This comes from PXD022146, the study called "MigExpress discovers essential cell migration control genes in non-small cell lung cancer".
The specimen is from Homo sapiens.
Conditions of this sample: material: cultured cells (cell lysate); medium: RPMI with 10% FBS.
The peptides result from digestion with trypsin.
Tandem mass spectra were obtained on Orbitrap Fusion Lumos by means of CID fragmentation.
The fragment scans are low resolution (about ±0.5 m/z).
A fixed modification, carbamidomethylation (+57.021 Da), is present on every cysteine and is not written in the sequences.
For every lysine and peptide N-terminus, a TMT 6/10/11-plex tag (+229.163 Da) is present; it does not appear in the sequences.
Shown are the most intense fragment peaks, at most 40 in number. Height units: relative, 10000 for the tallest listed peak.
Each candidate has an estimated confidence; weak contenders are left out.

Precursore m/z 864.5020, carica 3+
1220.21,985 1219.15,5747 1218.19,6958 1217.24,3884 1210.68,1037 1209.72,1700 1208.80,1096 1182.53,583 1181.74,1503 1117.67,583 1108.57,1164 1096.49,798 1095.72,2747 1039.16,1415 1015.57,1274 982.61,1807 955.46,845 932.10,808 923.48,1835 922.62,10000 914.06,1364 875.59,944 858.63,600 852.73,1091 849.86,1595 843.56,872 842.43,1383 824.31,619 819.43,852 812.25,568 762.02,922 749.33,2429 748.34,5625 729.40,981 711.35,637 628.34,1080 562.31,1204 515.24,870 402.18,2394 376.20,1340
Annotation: 376.20 y_1 +K, 562.31 y_2 +W, 748.34 y_3 +W, 762.02 y_8²⁺, 819.43 y_9²⁺ +N, 875.59 y_10²⁺ +L, 932.10 y_11²⁺ +L, 982.61 y_12²⁺ +T, 1039.16 y_13²⁺ +L, 1095.72 y_14²⁺ +I, 402.18 b_2 +GD, 515.24 b_3 +I, 628.34 b_4 +L, 729.40 b_5 +T, 842.43 b_6 +L, 955.46 b_7 +L, 922.62 b_13²⁺, 1015.57 b_14²⁺ +W, 1108.57 b_15²⁺ +W, 711.35 b_5-H2O, 824.31 b_6-H2O, 858.63 precursor-H2O³⁺, 749.33 y_3 iso1, 843.56 b_6 iso1
Best match: GDILTLLNSTNKDWWK - 99%
Modified residues: only the fixed ones
Mass error: +4.4 ppm
Share of listed intensity explained: 58%
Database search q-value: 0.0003
Protein: Spectrin alpha chain, non-erythrocytic 1 (SPTAN1, Q13813)
Precursor neutral mass: 2590.484 Da
Residues whose order the peaks leave open: G1-D2, S9-D13